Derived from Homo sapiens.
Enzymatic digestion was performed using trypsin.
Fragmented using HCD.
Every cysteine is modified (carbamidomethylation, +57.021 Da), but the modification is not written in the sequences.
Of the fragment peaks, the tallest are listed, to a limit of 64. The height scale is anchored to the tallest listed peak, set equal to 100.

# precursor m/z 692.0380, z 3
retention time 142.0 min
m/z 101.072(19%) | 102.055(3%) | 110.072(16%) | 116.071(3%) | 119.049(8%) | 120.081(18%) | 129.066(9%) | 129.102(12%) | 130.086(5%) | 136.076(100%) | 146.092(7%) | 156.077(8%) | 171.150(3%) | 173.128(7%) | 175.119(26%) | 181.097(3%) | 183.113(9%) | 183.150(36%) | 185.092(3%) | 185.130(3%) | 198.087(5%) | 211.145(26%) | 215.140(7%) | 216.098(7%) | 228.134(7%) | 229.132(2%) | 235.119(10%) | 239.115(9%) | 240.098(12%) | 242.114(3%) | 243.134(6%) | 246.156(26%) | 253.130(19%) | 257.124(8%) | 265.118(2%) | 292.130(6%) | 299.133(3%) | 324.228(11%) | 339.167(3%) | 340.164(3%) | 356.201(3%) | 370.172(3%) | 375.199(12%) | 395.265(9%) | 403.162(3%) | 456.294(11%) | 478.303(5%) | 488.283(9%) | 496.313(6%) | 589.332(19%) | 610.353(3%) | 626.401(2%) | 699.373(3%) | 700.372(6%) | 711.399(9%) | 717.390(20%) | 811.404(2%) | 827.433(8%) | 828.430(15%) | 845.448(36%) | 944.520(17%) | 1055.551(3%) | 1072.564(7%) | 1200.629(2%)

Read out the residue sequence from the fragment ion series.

Charge 3+ and m/z 692.0380 put the neutral mass of the precursor at 2073.092 Da.

For the y series, read from the C-terminus and start from water plus a proton (19.018):
y1 175.119: +156.101 = R
y2 246.156: +71.037 = A
y3 375.199: +129.043 = E
y4 488.283: +113.084 = L/I
y5 589.332: +101.049 = T
y6 717.390: +128.058 = Q
y7 845.448: +128.058 = Q
y8 944.520: +99.072 = V
y9 1072.564: +128.044 = Q
y10 1200.629: +128.065 = Q
Taking the last y ion from MH+ leaves 873.47 = unidentified residues

The b series goes from the N-terminus, and its starting value is a proton (1.007):
b2 211.145: +210.138 = a gap that may be L/I + P (this step gives no order)
b3 324.228: +113.083 = L/I
b4 395.265: +71.037 = A
b5 496.313: +101.048 = T
b6 610.353: +114.040 = N
b7 711.399: +101.046 = T

From b 711.399, y 1200.629 and the neutral mass: 163.08 = Y

Putting the steps together: [210.138 Da]LATNTYQQVQQTLEAR. This is not a full sequence. Mass does not tell L from I, so L stands for either.

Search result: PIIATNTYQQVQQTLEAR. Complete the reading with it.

210.138 = PI (calculated 210.137)
Whole peptide: calculated 2073.085 Da, measured 2073.092.

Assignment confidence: confident, 99%
Assignments: 101.07 = immonium Q; 102.06 = immonium E; 136.08 = immonium Y; 175.12 = y_1; 183.15 = a_2; 185.13 = internal-IA; 198.09 = internal-TN-18; 211.15 = b_2; 215.14 = internal-TL; 216.10 = internal-TN; 228.13 = internal-QV; 229.13 = y_2-17; 243.13 = internal-LE; 246.16 = y_2; 257.12 = internal-QQ; 265.12 = internal-TY; 292.13 = internal-YQ; 324.23 = b_3; 375.20 = y_3; 395.27 = b_4; 478.30 = b_5-18; 488.28 = y_4; 496.31 = b_5; 589.33 = y_5; 610.35 = b_6; 699.37 = y_6-18; 700.37 = y_6-17; 711.40 = b_7; 717.39 = y_6; 827.43 = y_7-18; 828.43 = y_7-17; 845.45 = y_7; 944.52 = y_8; 1055.55 = y_9-17; 1072.56 = y_9; 1200.63 = y_10